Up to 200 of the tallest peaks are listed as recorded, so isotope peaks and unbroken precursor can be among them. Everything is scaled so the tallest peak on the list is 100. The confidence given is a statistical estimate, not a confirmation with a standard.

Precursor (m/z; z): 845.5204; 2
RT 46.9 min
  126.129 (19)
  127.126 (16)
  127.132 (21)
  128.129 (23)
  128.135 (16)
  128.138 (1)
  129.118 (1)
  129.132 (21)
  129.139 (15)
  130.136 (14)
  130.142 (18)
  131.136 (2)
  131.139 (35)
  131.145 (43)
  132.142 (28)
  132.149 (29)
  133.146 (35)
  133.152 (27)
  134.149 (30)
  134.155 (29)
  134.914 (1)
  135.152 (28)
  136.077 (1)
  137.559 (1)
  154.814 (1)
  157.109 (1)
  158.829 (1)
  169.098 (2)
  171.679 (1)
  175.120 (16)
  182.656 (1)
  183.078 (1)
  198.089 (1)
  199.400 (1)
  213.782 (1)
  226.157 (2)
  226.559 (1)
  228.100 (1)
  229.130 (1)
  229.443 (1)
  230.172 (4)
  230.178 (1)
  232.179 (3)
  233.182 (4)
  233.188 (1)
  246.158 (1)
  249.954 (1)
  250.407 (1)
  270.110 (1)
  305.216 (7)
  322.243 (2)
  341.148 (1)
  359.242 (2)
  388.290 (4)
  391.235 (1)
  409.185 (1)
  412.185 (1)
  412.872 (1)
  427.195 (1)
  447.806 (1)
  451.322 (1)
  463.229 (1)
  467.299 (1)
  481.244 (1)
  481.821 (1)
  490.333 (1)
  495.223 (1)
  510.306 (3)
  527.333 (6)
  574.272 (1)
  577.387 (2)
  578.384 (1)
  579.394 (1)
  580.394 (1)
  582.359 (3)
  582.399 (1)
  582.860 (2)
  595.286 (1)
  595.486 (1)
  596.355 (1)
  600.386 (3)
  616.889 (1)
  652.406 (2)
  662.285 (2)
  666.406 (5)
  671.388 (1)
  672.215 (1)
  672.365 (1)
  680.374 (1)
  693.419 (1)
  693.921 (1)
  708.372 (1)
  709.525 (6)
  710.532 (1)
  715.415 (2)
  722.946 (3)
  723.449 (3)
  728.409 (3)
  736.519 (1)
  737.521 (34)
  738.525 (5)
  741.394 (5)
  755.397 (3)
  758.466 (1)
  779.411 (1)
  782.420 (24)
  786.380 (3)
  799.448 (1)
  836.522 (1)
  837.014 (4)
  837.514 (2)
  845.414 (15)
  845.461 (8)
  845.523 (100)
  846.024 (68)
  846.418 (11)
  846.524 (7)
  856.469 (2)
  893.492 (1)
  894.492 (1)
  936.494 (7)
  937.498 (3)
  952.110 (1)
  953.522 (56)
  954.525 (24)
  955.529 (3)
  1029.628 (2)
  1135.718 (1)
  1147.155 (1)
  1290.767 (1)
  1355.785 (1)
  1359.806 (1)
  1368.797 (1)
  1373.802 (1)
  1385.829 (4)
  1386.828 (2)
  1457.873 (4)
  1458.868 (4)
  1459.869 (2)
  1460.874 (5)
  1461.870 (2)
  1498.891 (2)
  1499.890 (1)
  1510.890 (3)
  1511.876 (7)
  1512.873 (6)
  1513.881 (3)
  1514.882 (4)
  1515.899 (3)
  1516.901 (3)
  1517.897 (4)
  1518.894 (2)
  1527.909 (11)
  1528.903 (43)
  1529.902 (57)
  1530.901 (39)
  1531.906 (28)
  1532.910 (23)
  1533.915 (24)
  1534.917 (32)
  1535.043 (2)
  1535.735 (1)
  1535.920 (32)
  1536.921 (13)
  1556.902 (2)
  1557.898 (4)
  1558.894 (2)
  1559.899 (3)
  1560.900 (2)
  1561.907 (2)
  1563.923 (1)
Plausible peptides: {"(tmtpro)-K(tmtpro)PGAGGSPALAR": "99%"}
PTMs: a TMTpro tag on the N-terminus and a TMTpro tag on K1
Molecular formula: C62[13C]14H130N18[15N]4O20
Calculated mass: 1689.0183 Da
Precursor error: +4.7 ppm
Matched intensity: 63%
From protein: MAP7 domain-containing protein 1 (Map7d1, A2AJI0)
Organism: Mus musculus
Precursor neutral mass: 1689.026 Da
Order not fixed by the main ion series: G6-S7, P8-A9
Ions assigned:
precursor(2+) 845.523
precursor(2+) 13C 846.024
y11 953.522
tag reporter 131.145
tag reporter 133.146
tag reporter 131.139
b1 737.521
tag reporter 134.149
tag reporter 132.149
tag reporter 134.155
tag reporter 135.152
tag reporter 132.142
tag reporter 133.152
y9-NH3 782.420
y11 13C 954.525
tag reporter 128.129
tag reporter 127.132
tag reporter 129.132
tag reporter 126.129
tag reporter 130.142
tag reporter 128.135
y1 175.120
tag reporter 127.126
tag reporter 129.139
tag reporter 130.136
precursor(2+) 13C2 846.524
y11-NH3 936.494
cleaved tag 305.216
a1 709.525
y5 527.333
b1 13C 738.525
b9(2+) 666.406
precursor-NH3(2+) 837.014
y11 13C2 955.529
b10(2+) 722.946
b7(2+) 582.359
y8 728.409
b10(2+) 13C 723.449
y11-NH3 13C 937.498
y5-NH3 510.306
precursor-NH3(2+) 13C 837.514
y10 856.469
y3 359.242
tag reporter 131.136
b11-NH3 1498.891
b7(2+) 13C 582.860
y9 799.448
internal PGAGGS 427.195
a1 13C 710.532
y7 671.388
tag reporter 128.138
precursor-H2O(2+) 836.522
b11-NH3 13C 1499.890
y6-H2O 596.355
y1-H2O 157.109
y2-NH3 229.130
b11(2+) 758.466
y2 246.158

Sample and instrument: The sample was obtained from Mus musculus. The study examines how protein solubility changes in the mouse hippocampus during aging, profiling soluble and insoluble protein fractions. Samples from different ages and fractions were labelled with 18-plex TMT, pooled, and fractionated by basic pH reverse phase chromatography, so each run holds all conditions. Sample details: run type: fraction series; material: hippocampus; fraction: 8. Protease used: trypsin. Note that the data were acquired on Orbitrap Exploris 480 with HCD fragmentation.